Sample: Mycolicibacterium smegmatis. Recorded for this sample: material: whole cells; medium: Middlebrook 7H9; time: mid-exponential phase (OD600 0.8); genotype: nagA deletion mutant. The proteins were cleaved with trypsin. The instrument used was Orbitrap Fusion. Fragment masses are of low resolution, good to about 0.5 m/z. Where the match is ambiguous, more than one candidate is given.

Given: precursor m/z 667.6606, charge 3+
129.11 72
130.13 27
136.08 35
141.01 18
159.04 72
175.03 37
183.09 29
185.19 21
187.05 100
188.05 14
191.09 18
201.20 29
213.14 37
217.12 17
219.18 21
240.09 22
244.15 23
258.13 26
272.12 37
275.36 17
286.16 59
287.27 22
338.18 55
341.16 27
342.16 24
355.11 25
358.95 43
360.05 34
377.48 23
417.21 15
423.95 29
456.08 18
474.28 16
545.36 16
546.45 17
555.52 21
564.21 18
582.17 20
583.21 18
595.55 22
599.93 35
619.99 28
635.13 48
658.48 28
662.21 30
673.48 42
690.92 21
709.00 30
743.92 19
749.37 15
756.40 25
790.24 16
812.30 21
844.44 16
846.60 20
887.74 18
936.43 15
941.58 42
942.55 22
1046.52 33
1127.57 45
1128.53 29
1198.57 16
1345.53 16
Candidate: GEVLSVAFAGEGQHQDTGAK
Chance of being right: 0.90
Other contenders: n/a
Mods: none | Theoretical neutral mass: 1999.9599 Da | Error: +0.0 ppm | Share of listed intensity explained: 40% | Protein match: FeS assembly protein SufB (sufB, A0QWZ9) | Protein's organism: Mycolicibacterium smegmatis | Measured neutral mass: 1999.960 Da | Order not shown by the fragments: G1-E2, L4-V6, G10-E11, G12-Q13, H14-T17, G18-K20
Assigned peaks:
129.11 72 y1-H2O
130.13 27 ?
136.08 35 ?
141.01 18 ?
159.04 72 a2
175.03 37 ?
183.09 29 ?
185.19 21 ?
187.05 100 b2
188.05 14 ?
191.09 18 ?
201.20 29 y2-NH3
213.14 37 ?
217.12 17 ?
219.18 21 ?
240.09 22 ?
244.15 23 ?
258.13 26 a3 or y3-NH3
272.12 37 ?
275.36 17 y3
286.16 59 b3
287.27 22 ?
338.18 55 ?
341.16 27 ?
342.16 24 ?
355.11 25 ?
358.95 43 ?
360.05 34 ?
377.48 23 ?
417.21 15 ?
423.95 29 ?
456.08 18 ?
474.28 16 y5-NH3
545.36 16 ?
546.45 17 ?
555.52 21 y11-H2O^2
564.21 18 y11^2
582.17 20 ?
583.21 18 ?
595.55 22 ?
599.93 35 y12^2
619.99 28 ?
635.13 48 ?
658.48 28 ?
662.21 30 ?
673.48 42 y13^2
690.92 21 ?
709.00 30 y14^2
743.92 19 ?
749.37 15 ?
756.40 25 y7
790.24 16 ?
812.30 21 ?
844.44 16 ?
846.60 20 ?
887.74 18 ?
936.43 15 ?
941.58 42 y9
942.55 22 y9+i
1046.52 33 ?
1127.57 45 y11
1128.53 29 y11+i
1198.57 16 y12
1345.53 16 y13